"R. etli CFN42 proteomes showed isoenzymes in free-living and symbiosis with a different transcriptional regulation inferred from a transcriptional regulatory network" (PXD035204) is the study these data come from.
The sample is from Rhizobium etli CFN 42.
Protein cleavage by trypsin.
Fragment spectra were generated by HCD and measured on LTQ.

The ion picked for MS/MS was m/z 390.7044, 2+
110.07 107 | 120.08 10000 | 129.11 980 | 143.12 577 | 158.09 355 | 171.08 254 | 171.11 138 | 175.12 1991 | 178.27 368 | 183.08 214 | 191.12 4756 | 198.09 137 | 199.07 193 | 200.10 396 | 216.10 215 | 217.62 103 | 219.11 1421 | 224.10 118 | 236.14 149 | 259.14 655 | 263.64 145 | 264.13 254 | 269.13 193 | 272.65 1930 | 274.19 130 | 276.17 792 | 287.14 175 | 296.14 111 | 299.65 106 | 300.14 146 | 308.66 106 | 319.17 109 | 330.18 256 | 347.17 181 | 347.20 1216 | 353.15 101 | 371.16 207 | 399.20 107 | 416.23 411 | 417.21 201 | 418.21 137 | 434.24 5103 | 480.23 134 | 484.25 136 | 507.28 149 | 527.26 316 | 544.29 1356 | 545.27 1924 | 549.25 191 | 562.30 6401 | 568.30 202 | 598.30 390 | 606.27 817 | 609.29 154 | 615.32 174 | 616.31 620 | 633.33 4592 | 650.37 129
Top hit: FAQSATR
Est. probability: 0.99
Elemental formula: C33H53N11O11; Theoretical neutral mass: 779.3926 Da; Mass error: +2.1 ppm; Intensity explained: 86%; Protein: Branched-chain-amino-acid aminotransferase (ilvE2, Q2K6N6); Precursor neutral mass: 779.394 Da; Order not fixed by the main ion series: none
What each peak is:
  120.08 imm. F
  158.09 y1-NH3+
  175.12 y1+
  191.12 a2+
  198.09 int. QS-H2O
  200.10 int. AQ
  216.10 int. QS
  217.62 y4++
  219.11 b2+
  259.14 y2-NH3+
  269.13 int. AQS-H2O
  272.65 y5-H2O++
  276.17 y2+
  287.14 int. AQS
  308.66 y6-NH3++
  319.17 a3+
  330.18 y3-NH3+
  347.17 b3+
  347.20 y3+
  416.23 y4-H2O+
  417.21 y4-NH3+
  434.24 y4+
  544.29 y5-H2O+
  545.27 y5-NH3+
  562.30 y5+
  615.32 y6-H2O+
  616.31 y6-NH3+
  633.33 y6+